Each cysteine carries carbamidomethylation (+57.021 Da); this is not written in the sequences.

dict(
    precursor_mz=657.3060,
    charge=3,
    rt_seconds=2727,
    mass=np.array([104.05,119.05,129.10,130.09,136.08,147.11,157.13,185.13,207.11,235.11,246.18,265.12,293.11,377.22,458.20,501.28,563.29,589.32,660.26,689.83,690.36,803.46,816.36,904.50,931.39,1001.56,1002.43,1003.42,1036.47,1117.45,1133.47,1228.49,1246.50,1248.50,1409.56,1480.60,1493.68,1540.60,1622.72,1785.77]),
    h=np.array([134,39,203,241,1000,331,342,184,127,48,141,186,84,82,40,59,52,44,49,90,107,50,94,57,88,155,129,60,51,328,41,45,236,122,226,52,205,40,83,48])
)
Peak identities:
mz,ion
147.11,y1
246.18,y2
377.22,y3
563.29,y5
1036.47,y9
689.83,y12^2
1493.68,y13
1622.72,y14
1785.77,y15
185.13,b2
129.10,y1-18
130.09,y1-17
157.13,a2
207.11,internal AY-28
235.11,internal AY
265.12,internal YE-28
293.11,internal YE
458.20,internal N(deam)GER
660.26,internal PFNDAD
104.05,immonium M
136.08,immonium Y
Possible identities:
* LAYEN(deam)GERPFNDADMVK: secure
Modifications: deamidation on N5; Formula: C85H128N22O30S; Precursor error: +3.8 ppm; Cleavages seen: 9 of 16; Protein: Probable sugar-binding periplasmic protein (FUT82_15225, A0A0B7GUY2); Residues whose order the peaks leave open: L1-A2, G6-R8, P9-D12, A13-D14

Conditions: Protease: trypsin. The mass spectrometer used for acquisition was Q Exactive.